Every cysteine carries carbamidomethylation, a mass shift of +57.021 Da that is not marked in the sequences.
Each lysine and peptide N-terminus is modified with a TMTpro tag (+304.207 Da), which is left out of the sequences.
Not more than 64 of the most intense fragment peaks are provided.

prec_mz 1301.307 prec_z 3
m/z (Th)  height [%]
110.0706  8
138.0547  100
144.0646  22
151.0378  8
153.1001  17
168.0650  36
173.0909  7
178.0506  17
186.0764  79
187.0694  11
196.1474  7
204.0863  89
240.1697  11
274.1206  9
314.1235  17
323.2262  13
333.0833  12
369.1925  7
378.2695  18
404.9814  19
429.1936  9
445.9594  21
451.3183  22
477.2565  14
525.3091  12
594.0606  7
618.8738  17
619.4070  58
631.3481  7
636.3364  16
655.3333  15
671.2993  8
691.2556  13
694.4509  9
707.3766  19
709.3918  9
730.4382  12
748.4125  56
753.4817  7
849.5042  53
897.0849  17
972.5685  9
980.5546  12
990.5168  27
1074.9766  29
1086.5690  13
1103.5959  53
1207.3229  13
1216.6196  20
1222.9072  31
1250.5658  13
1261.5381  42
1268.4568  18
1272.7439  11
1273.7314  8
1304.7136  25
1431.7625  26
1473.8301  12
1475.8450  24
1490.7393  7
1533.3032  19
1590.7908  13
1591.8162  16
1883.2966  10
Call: ADGTVNQIEGEATPVNLTEPAK plus an N-glycan near 1038 Da; its composition is open, taking the precursor as the M+1 isotope peak 90%
Labelled peaks: 138.0547 oxonium HexNAc fragment, 204.0863 oxonium HexNAc, 186.0764 oxonium HexNAc-H2O, 619.4070 y3, 748.4125 b5, 849.5042 y5, 1103.5959 b8, 168.0650 oxonium HexNAc-2H2O, 990.5168 b7, 1431.7625 Y0^2+, 144.0646 oxonium HexNAc fragment, 451.3183 y1, 1533.3032 Y1^2+, 1086.5690 b8-NH3, 1590.7908 b13, 730.4382 y4-H2O, 1272.7439 y9, 187.0694 int EG, 429.1936 int IEGE, 173.0909 int AT

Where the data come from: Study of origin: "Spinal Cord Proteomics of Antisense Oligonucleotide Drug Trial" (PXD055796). Sample origin: Homo sapiens. Post-mortem spinal cord tissue from C9orf72 ALS patients treated with the antisense oligonucleotide BIIB078, untreated C9orf72 ALS cases and controls was profiled by global proteomics to assess target engagement and proteome changes. Samples were TMT-multiplexed in two batches, each fractionated offline by high-pH reversed-phase chromatography. Sample details: run type: fraction series; material: spinal cord tissue; extract: high-pH reversed-phase peptide fraction; fraction: 55. Proteolysis was carried out with trypsin. Recorded with HCD fragmentation (instrument: Orbitrap Astral).